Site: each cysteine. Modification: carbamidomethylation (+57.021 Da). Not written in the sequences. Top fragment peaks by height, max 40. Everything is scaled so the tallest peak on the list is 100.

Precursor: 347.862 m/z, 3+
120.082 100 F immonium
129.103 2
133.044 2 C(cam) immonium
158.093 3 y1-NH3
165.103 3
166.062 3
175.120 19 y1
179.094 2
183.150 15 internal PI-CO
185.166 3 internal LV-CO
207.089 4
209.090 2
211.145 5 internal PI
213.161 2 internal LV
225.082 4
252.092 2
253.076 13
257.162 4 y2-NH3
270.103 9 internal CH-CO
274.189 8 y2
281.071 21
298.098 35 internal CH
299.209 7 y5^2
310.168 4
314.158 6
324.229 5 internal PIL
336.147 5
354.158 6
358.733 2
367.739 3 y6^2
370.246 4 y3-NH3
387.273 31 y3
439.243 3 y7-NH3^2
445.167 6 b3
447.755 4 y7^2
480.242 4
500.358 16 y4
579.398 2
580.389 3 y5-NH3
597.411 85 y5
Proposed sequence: FCHPILVR (prob. 0.99)
Modifications: only the fixed ones | Measured neutral mass: 1040.564 Da

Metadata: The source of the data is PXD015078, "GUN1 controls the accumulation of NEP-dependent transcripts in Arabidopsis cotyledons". The sample analysed here came from Arabidopsis thaliana. Experimental condition: strain: Col-0; genotype: wild type; material: seedlings (cotyledons); treatment: none (no lincomycin); time: 6 days after sowing; extract: soluble protein fraction. Protein digestion was performed with trypsin. Mass spectrometer: Q Exactive.